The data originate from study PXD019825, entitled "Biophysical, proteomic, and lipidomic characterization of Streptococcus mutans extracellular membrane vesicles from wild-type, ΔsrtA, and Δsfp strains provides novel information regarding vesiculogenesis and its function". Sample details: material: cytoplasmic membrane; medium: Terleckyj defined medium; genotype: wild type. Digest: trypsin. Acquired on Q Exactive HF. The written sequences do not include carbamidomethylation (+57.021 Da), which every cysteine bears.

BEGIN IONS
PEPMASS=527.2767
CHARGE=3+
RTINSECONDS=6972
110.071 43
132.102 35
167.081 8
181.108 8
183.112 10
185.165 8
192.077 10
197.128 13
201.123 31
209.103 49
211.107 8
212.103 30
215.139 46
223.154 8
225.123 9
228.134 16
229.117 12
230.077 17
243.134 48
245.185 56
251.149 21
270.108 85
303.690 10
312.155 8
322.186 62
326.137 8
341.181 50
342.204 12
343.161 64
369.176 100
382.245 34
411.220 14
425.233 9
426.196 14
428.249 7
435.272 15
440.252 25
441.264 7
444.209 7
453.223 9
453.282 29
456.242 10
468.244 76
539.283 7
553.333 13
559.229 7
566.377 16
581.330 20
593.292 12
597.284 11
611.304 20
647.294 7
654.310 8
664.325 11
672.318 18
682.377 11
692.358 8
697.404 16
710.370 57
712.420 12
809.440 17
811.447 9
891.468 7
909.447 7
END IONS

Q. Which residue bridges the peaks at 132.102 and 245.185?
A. The interval measures 113.083 and matches leucine or isoleucine (L/I), residue mass 113.084.

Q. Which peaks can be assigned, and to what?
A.
132.102	y1
245.185	y2
382.245	y3
453.282	y4
697.404	y6
811.447	y7
228.134	b2
343.161	b3
456.242	b4
672.318	b6
435.272	y4-H2O
891.468	y8-NH3
211.107	b2-NH3
326.137	b3-NH3
539.283	b5-H2O
654.310	b6-H2O
428.249	a4
322.186	LAH internal
444.209	NDLT internal
453.223	MLAH internal
664.325	PNMLAH internal
110.071	imm. H

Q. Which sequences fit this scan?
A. INDLTDPNMLAHLL
Reliability: 99%

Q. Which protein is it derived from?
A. Glyceraldehyde-3-phosphate dehydrogenase (gapC, Q8DVV3), residues 32 to 45.

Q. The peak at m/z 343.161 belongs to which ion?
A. It is b3 at m/z 343.161: the first 3 residues (IND), charge 1+.